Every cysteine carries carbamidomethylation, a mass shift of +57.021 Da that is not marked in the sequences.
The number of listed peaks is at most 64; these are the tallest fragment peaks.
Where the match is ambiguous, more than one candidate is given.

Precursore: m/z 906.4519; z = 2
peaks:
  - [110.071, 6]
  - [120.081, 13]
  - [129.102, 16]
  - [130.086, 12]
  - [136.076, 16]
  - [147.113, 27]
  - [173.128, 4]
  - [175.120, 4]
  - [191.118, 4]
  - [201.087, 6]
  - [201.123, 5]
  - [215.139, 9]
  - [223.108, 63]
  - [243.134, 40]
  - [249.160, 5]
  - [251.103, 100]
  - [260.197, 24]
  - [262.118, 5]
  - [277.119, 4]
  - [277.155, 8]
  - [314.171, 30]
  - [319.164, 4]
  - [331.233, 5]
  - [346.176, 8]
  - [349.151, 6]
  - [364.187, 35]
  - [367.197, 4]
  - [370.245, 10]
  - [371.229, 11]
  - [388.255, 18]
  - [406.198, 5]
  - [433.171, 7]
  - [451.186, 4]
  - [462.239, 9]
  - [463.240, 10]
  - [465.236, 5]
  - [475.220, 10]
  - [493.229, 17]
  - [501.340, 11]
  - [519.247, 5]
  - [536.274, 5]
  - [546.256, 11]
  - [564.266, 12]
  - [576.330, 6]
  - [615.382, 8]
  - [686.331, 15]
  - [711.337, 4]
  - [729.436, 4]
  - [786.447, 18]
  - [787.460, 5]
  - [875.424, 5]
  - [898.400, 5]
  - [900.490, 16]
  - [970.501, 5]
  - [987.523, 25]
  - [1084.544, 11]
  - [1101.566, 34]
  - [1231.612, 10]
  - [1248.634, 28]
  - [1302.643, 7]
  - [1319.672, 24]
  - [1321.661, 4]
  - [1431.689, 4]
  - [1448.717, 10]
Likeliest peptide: SYLEAFNSNGNNLQLK (secure)
Precursor mass error: +2.4 ppm
Cleavages seen: 13 of 15
Protein's organism: Homo sapiens
Precursor neutral mass: 1810.889 Da
Labelled peaks: 251.10 b2, 223.11 a2, 243.13 int LE, 364.19 b3, 1101.57 y10, 314.17 int LEA, 1248.63 y11, 147.11 y1, 987.52 y9, 260.20 y2, 1319.67 y12, 388.26 y3, 786.45 y7, 493.23 b4, 900.49 y8, 129.10 y1-H2O, 136.08 immonium Y, 120.08 immonium F, 564.27 b5, 130.09 y1-NH3, 1084.54 y10-NH3, 371.23 y3-NH3, 546.26 b5-H2O, 501.34 y4, 475.22 b4-H2O, 1448.72 y13, 370.25 y3-H2O, 1231.61 y11-NH3, 215.14 int LE-CO, 346.18 b3-H2O, 615.38 y5, 277.16 int YL, 1302.64 y12-NH3, 201.09 int EA, 349.15 int FNS, 249.16 int YL-CO, 970.50 y9-NH3, 536.27 a5, 406.20 int YLE, 465.24 a4, 262.12 int FN, 1431.69 y13-NH3, 711.34 b6

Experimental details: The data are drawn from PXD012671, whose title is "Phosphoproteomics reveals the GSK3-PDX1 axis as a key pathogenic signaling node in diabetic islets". The study's record names Homo sapiens and Mus musculus. Sample details: material: pancreatic islets. Protease: trypsin. Instrument = Q Exactive; fragmentation = HCD.